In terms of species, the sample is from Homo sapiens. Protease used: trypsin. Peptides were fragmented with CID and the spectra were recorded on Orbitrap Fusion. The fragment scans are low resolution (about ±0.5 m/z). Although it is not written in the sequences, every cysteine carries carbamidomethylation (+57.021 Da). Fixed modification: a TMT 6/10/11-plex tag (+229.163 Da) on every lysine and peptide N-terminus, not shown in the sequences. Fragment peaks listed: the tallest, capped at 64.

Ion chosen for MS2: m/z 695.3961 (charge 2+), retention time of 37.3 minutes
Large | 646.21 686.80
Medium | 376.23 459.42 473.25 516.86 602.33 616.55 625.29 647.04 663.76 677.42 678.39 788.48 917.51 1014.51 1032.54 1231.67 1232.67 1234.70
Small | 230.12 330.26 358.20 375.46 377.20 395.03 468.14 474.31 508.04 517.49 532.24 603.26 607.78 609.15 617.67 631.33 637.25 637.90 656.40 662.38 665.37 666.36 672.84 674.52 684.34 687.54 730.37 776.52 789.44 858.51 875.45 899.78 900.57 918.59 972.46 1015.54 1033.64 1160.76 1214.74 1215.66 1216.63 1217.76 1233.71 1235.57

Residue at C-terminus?
It is lysine (K).

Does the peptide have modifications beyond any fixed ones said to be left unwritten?
No, none.

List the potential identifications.
QDEQQRK (confidence 0.99)

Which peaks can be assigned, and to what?
y1 376.23, y4 788.48, y5 917.51, y5^2 459.42, y6 1032.54, y6^2 516.86, b2 473.25, b3 602.33, b4 730.37, b5 858.51, b6 1014.51, a1 330.26, p-H2O^2 686.80, y1 M+1 377.20, b2 M+1 474.31, b3 M+1 603.26, y4 M+1 789.44, y5 M+1 918.59, y6 M+1 1033.64

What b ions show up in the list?
b2, b3, b4, b5 and b6.

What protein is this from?
Ribosome-binding protein 1 (RRBP1, Q9P2E9), residues 847 to 853.

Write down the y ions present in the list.
y1, y4, y5 and y6.

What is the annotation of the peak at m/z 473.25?
m/z 473.25 corresponds to b2, i.e. the first 2 residues (QD), charge 1+.